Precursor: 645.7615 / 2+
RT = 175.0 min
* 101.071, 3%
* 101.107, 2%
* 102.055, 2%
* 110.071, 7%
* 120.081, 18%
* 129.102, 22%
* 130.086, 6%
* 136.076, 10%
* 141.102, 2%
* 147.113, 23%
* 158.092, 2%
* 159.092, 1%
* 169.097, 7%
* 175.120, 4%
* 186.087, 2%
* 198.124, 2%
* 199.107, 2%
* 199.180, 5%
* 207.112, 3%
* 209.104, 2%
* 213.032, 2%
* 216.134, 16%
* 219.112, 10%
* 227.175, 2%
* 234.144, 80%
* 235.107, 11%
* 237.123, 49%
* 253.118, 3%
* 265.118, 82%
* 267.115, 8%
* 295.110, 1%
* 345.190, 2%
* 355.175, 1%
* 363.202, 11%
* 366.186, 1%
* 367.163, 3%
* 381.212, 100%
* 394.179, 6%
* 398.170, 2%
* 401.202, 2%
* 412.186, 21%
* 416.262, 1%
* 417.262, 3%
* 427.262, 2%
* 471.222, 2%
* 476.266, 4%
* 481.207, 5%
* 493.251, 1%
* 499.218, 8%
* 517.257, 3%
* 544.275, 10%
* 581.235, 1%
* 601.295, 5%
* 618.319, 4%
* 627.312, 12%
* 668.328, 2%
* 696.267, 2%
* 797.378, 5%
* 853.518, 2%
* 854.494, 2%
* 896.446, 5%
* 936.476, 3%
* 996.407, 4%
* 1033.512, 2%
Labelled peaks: 147.113 -> y1, 129.102 -> y1-H2O, 136.076 -> immonium Y, 267.115 -> a2, 130.086 -> y1-NH3, 996.407 -> y8, 696.267 -> y5, 101.107 -> immonium K, 398.170 -> y6++, 581.235 -> y4, 295.110 -> b2, 159.092 -> immonium W
Putative peptide: YMSNVDSWC(+58.01)K
Estimated confidence: 0.90
Other contenders: none
Mods: carboxymethylation on C9
Precursor error: +2.2 ppm
Share of listed intensity explained: 13%
Backbone bonds with an ion: 5 of 9
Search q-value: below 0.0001
Precursor neutral mass: 1289.508 Da

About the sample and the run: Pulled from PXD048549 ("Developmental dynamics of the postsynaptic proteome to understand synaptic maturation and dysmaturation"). Species listed for the study: Callithrix jacchus and Mus musculus. Conditions of this sample: health: normal; time: adult; extract: postsynaptic density fraction. The digestion used trypsin. Tandem mass spectra were obtained on Q Exactive HF-X by means of HCD fragmentation.